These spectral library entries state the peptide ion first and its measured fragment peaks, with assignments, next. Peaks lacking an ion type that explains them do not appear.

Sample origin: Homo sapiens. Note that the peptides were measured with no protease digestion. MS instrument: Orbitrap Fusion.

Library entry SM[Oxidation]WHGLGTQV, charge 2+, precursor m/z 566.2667
84.04	4	immonium Q-NH3
86.10	3	immonium L/I
101.07	2	immonium Q
110.07	3	immonium H
118.09	2	y1
228.14	3	y2-H2O
229.12	3	y2-NH3
235.08	2	b2
246.15	1	y2
434.70	1	b8-H2O++
534.27	1	p-CH4SO++
615.24	1	b5
728.32	4	b6
785.35	3	b7
868.38	6	b8-H2O
886.39	5	b8
897.47	2	y8
996.44	7	b9-H2O
1014.45	18	b9
1131.53	100	p
Est. probability: 99%

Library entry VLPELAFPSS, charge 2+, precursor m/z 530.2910
86.10	34	immonium L/I
106.05	17	y1
120.08	18	immonium F
157.10	6	int. PS-CO
175.07	2	y2-H2O
185.09	15	int. PS
185.16	42	a2
193.08	9	y2
199.11	13	int. PE-CO
213.16	32	b2
219.11	2	int. AF
227.10	47	int. PE
243.13	3	int. EL
272.12	10	y3-H2O
290.13	79	y3
332.16	3	int. FPS
340.19	47	int. LPE
411.22	35	int. PELA
419.19	4	y4-H2O
437.20	90	y4
439.25	4	b4
508.24	5	y5
552.34	9	b5
558.29	62	int. PELAF
595.38	8	a6
623.38	100	b6
655.35	4	int. PELAFP
742.45	3	a7
770.44	51	b7
829.41	70	y8-H2O
847.42	100	y8
954.53	11	b9
Est. probability: 99%

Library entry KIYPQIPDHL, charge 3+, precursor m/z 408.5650
101.07	4	immonium Q
110.07	24	immonium H
132.10	2	y1
136.08	10	immonium Y
198.12	1	int. PQ-CO
224.18	2	b2-H2O
226.12	18	int. PQ
233.13	2	int. YP-CO
242.19	2	b2
249.16	11	int. IY-CO
251.15	6	y2-H2O
253.09	10	int. DH
261.12	3	int. YP
269.16	22	y2
277.15	9	int. IY
339.20	2	int. PQI
350.15	12	int. PDH
366.18	2	y3-H2O
377.25	5	a3
384.19	7	y3
387.24	7	b3-H2O
388.22	2	b3-NH3
389.18	2	int. YPQ
405.25	28	b3
463.23	16	y4-H2O
481.24	100	y4
502.27	2	int. IYPQ
502.30	5	b4
594.33	13	y5
602.37	3	a5
612.35	2	b5-H2O
613.33	6	b5-NH3
630.36	99	b5
743.45	7	b6
Est. probability: 99%

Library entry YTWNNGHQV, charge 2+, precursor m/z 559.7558
110.07	3	immonium H
136.08	12	immonium Y
159.09	7	immonium W
237.12	5	a2
265.12	5	b2
383.20	2	y3
433.19	1	b3-H2O
440.23	1	y4
551.24	1	p-NH3++
554.27	2	y5
651.28	2	y6-NH3
668.31	7	y6
679.28	1	b5
837.36	2	y7-NH3
854.39	18	y7
938.41	1	y8-NH3
955.44	4	y8
1118.50	100	p
Est. probability: 99%